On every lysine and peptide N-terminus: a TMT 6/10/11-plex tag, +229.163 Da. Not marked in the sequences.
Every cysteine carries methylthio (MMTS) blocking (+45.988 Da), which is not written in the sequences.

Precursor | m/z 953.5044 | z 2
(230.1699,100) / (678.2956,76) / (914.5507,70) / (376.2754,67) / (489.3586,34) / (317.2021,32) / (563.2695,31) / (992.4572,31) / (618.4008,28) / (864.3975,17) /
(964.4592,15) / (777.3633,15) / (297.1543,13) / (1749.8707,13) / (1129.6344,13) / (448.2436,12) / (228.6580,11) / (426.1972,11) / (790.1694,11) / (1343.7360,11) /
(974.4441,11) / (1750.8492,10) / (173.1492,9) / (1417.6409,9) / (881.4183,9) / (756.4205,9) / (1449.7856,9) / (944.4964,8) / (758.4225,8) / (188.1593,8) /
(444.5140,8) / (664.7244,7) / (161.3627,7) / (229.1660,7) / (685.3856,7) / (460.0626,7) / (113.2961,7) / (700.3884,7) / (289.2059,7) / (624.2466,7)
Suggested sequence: SMDDVSQPAQELK
Assignment confidence: 0.99
Close rivals: none
Share of listed intensity explained: 79%; Cleavages seen: 10 of 12; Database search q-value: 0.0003; Stretches of unproven order: P8-Q10
Ion assignments:
m/z 230.1699: cleaved tag
m/z 678.2956: b4
m/z 914.5507: y6
m/z 376.2754: y1
m/z 489.3586: y2
m/z 317.2021: b1
m/z 563.2695: b3
m/z 992.4572: b7
m/z 618.4008: y3
m/z 864.3975: b6
m/z 964.4592: a7
m/z 777.3633: b5
m/z 297.1543: internal QPA
m/z 1129.6344: y8
m/z 448.2436: b2
m/z 426.1972: internal PAQE
m/z 1343.7360: y10
m/z 974.4441: b7-H2O
m/z 1417.6409: b11
m/z 944.4964: prec-H2O^2
m/z 289.2059: a1

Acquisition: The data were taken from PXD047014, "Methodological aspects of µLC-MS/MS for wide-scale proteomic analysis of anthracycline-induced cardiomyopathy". The sample material stems from Oryctolagus cuniculus. LV myocardium lysed in SDC/urea, TCEP/MMTS, acetone precipitation, Lys-C/trypsin digestion, TMT 10-plex labelling and pooling, high-pH reversed-phase fractionation, microflow (HALO C18, 1 mm) or nanoflow LC on Q Exactive Plus, positive mode MS2. Sample conditions: strain: New Zealand White; material: left ventricular myocardium; tmt channels: daunorubicin-treated and saline control, 3 animals each. The digesting enzyme was trypsin. Fragmentation: HCD.